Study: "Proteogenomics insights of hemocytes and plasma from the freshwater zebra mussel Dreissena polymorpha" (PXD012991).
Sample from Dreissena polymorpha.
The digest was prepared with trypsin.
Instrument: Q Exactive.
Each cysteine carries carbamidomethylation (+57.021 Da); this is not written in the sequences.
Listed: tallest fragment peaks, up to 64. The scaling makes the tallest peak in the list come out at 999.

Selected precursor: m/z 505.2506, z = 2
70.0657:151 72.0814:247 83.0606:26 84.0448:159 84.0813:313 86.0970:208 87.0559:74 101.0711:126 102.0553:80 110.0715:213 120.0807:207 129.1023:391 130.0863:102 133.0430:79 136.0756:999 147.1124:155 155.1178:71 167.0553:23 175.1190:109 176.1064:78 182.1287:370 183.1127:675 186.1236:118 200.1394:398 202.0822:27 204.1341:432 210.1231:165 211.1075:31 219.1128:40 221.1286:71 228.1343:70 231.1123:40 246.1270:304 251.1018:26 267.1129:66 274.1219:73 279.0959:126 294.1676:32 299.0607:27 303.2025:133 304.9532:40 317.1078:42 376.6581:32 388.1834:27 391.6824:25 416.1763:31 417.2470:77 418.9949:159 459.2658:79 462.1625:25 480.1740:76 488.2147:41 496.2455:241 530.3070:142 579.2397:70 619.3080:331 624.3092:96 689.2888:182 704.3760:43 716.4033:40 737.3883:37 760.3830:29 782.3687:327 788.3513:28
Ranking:
- QVYDSNVGK (99%)
Modifications: none | Theoretical neutral mass: 1008.4876 Da | Mass error: -1.0 ppm | Intensity explained: 59% | Precursor neutral mass: 1008.487 Da | Residues the ladder does not order: Q1-V2, D4-S5
Annotation: y1 = 147.1124, y2 = 204.1341, y3 = 303.2025, y4 = 417.2470, y6 = 619.3080, y7 = 782.3687, y7²⁺ = 391.6824, b2 = 228.1343, y1-H2O = 129.1023, y1-NH3 = 130.0863, y2-H2O = 186.1236, b2-H2O = 210.1231, b2-NH3 = 211.1075, b4-H2O = 488.2147, b6-H2O = 689.2888, b7-H2O = 788.3513, a1 = 101.0711, a2 = 200.1394, precursor-H2O²⁺ = 496.2455, SN internal = 202.0822, YD-CO internal = 251.1018, YD internal = 279.0959, DSN internal = 317.1078, DSNV internal = 416.1763, YDSN internal = 480.1740, immonium V = 72.0814, immonium Q-NH3 = 84.0448, immonium K-NH3 = 84.0813, immonium N = 87.0559, immonium Y = 136.0756